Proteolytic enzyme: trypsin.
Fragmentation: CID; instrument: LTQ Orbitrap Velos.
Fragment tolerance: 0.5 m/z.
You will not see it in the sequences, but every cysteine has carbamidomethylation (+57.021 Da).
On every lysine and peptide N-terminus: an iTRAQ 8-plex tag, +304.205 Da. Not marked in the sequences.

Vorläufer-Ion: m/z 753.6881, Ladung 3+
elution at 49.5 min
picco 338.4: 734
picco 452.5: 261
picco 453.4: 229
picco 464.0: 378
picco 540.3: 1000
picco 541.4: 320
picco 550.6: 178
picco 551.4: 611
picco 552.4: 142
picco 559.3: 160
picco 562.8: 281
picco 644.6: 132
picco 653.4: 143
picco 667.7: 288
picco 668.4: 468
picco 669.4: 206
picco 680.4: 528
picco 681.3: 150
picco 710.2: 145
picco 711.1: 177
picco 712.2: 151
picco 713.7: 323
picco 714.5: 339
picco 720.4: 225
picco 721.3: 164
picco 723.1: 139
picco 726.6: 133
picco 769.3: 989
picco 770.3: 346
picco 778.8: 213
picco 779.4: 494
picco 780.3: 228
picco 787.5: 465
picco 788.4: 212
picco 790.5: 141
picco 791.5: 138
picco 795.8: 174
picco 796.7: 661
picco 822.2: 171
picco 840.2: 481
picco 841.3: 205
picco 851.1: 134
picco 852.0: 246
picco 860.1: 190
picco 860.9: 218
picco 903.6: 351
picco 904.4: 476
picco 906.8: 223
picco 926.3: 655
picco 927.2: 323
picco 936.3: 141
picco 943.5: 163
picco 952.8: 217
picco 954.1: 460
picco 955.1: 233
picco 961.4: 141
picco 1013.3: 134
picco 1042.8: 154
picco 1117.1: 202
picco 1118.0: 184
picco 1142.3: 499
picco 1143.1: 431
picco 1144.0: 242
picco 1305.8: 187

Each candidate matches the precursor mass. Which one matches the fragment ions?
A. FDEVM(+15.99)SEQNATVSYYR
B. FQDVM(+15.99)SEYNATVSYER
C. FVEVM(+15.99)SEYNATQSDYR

C fits best.

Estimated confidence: 99%
What each peak is:
338.4	y2
540.3	y4
668.4	y5
769.3	y6
840.2	y7
559.3	y9++
667.7	y11++
790.5	y13++
551.4	b2
680.4	b3
779.4	b4
1305.8	b8
653.4	b8++
710.2	b9++
796.7	b11++
860.9	b12++
961.4	b14++
1042.8	b15++
787.5	b11-H2O++
904.4	y15++ or b13++
541.4	y4 M+1
552.4	b2 M+1
669.4	y5 M+1
681.3	b3 M+1
770.3	y6 M+1
780.3	b4 M+1
841.3	y7 M+1